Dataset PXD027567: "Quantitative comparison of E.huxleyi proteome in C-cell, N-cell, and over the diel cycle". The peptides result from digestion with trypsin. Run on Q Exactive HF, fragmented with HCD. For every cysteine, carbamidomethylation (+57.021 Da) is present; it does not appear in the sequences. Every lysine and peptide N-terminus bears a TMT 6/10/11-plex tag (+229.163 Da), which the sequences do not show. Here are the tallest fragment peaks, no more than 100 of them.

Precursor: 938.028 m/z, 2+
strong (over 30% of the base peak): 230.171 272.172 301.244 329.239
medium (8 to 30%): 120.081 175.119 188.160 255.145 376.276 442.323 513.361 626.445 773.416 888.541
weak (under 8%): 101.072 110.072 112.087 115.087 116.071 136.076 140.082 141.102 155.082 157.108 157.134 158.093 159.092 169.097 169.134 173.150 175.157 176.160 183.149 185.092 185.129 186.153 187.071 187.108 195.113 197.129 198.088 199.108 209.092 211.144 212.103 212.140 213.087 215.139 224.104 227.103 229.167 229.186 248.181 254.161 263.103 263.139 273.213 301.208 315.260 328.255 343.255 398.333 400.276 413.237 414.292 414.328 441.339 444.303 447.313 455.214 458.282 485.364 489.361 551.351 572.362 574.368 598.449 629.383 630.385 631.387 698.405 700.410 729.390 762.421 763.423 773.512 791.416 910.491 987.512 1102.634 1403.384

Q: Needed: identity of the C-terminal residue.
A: R (arginine).

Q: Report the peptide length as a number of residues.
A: Length: 15 residues.

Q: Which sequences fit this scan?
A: VLALFDVDGTLTEPR
Chance of being right: 99%

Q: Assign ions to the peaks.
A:
| m/z | ion |
|---|---|
| 230.171 | tag ion |
| 272.172 | y2 |
| 329.239 | b1 |
| 301.244 | a1 |
| 442.323 | b2 |
| 513.361 | b3 |
| 175.119 | y1 |
| 773.416 | y7 |
| 626.445 | b4 |
| 120.081 | F immonium |
| 255.145 | y2-17 |
| 888.541 | b6 |
| 158.093 | y1-17 |
| 987.512 | y9 |
| 414.328 | a2 |
| 254.161 | y2-18 |
| 197.129 | internal TL-18 |
| 1102.634 | b8 |
| 485.364 | a3 |
| 112.087 | R-17 immonium |
| 185.129 | internal LA |
| 263.103 | internal FD |
| 215.139 | internal TL |
| 227.103 | internal EP |
| 773.512 | b5 |
| 157.134 | internal LA-28 |
| 209.092 | internal EP-18 |
| 598.449 | a4 |
| 199.108 | internal EP-28 |
| 157.108 | y1-18 |

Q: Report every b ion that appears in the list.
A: b1, b2, b3, b4, b5, b6 and b8.